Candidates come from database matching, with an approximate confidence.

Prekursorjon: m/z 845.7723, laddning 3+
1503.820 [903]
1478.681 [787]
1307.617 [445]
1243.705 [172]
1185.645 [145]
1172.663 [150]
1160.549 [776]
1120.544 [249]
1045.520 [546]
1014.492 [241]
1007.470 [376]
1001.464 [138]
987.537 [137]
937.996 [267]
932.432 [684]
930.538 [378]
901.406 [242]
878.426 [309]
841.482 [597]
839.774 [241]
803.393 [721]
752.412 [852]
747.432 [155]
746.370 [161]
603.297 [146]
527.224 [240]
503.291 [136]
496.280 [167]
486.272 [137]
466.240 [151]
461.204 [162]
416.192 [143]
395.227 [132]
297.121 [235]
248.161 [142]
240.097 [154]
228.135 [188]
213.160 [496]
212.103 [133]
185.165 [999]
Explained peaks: 1503.820 = y13, 752.412 = y13^2, 930.538 = y8, 937.996 = y16^2, 901.406 = b8-H2O, 1014.492 = b9-H2O, 839.774 = prec-H2O^3, 297.121 = b3-NH3, 1243.705 = y11, 461.204 = int PYAE, 240.097 = b2-NH3, 1172.663 = y10, 987.537 = y17^2
First choice: QQGFTVEEIPYAEISKQEGLLR (90%)
PTMs: none
Backbone bonds with an ion: 6 of 21

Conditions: Species sampled: Maribacter sp. MAR_2009_72. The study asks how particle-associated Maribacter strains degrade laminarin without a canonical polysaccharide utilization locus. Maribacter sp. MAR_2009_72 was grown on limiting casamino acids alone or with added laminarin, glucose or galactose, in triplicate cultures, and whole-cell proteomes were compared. Conditions of this sample: strain: MAR_2009_72 (DSM 29384); material: cells; medium: HaHa_100V with 0.3 g/L casamino acids; treatment: galactose; dose: 2 g/L; time: harvest at OD600 0.25. Cleaved with trypsin. These are HCD spectra acquired on Q Exactive HF.